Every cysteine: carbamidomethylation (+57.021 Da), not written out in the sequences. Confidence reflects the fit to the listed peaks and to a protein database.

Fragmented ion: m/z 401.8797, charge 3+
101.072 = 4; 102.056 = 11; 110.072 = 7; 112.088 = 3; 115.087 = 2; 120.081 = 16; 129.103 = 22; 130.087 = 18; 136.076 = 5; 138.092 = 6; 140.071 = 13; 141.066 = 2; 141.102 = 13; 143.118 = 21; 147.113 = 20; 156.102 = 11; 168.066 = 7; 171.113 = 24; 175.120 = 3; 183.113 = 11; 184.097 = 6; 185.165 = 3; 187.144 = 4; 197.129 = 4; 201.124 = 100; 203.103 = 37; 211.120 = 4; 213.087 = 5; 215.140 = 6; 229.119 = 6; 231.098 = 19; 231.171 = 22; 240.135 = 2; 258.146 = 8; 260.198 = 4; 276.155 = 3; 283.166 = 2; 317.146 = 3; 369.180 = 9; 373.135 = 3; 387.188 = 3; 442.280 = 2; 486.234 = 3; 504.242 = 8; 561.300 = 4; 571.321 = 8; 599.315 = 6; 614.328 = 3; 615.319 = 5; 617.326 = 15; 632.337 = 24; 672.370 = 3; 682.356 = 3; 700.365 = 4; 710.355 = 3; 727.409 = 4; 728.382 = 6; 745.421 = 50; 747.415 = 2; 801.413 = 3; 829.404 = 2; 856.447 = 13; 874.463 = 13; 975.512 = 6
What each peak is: y1 at 147.113, y2 at 276.155, y3++ at 203.103, y4 at 561.300, y5 at 632.337, y6 at 745.421, y7 at 874.463, y8 at 975.512, b2 at 229.119, y1-H2O at 129.103, y1-NH3 at 130.087, y2-H2O at 258.146, y3-H2O at 387.188, y5-H2O at 614.328, y6-H2O at 727.409, y7-H2O at 856.447, a2 at 201.124, int. LT-CO at 187.144, int. LT-H2O at 197.129, int. TE-H2O at 213.087, int. LT at 215.140, int. TE at 231.098, int. AREE at 486.234, immonium E at 102.056, immonium R-NH3 at 112.088
Putative IDs:
1) DLTELAREEK (0.99)
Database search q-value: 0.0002 | Source protein: Chaperone protein ClpB (clpB, A0AA87TF51) | Protein positions: 167-176 | Residues the ladder does not order: D1-L2

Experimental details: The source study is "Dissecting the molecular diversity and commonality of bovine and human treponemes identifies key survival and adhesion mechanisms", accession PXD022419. Protease for the digest: trypsin. The instrument was Q Exactive.